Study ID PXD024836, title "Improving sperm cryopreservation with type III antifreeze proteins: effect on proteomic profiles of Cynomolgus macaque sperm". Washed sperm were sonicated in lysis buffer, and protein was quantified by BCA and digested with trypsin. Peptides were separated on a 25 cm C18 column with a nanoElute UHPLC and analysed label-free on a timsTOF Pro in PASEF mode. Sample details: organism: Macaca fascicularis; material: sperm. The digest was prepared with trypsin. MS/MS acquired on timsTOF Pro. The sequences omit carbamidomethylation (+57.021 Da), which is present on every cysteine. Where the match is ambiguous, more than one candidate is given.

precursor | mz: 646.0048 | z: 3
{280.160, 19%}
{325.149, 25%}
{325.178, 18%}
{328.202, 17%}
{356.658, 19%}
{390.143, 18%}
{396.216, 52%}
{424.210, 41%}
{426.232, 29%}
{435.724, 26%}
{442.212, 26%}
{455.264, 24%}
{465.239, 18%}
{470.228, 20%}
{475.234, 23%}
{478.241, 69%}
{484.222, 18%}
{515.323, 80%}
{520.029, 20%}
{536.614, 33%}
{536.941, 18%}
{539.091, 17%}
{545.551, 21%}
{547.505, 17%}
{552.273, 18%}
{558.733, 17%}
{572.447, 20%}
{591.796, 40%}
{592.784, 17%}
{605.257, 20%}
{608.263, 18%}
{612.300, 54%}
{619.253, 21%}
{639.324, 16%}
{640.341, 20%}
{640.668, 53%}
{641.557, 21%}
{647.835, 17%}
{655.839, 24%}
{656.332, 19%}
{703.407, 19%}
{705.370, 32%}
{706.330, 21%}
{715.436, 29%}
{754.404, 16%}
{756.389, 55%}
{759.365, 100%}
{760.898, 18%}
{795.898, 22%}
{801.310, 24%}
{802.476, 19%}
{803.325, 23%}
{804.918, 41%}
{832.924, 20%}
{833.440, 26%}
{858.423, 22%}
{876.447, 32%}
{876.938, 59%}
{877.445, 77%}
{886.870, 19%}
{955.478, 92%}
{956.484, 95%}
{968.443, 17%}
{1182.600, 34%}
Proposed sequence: AISGPTVQGGLPVFHWNR
Conf.: 0.99
Modifications: none; Formula: C89H134N26O23; Share of listed intensity explained: 37%; Bond coverage: 11 of 17; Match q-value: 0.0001; Precursor neutral mass: 1934.993 Da; Termini: one end was not made by the enzyme
Identified fragments:
426.23	b_5
475.23	y_3
478.24	y_7^2
591.80	y_10^2
612.30	y_4
640.34	p-17^3
655.84	y_11^2
705.37	y_12^2
754.40	b_8
759.37	y_5
795.90	y_14-17^2
832.92	y_15^2
858.42	y_6
876.45	y_16^2
955.48	y_7
956.48	y_7+i
1182.60	y_10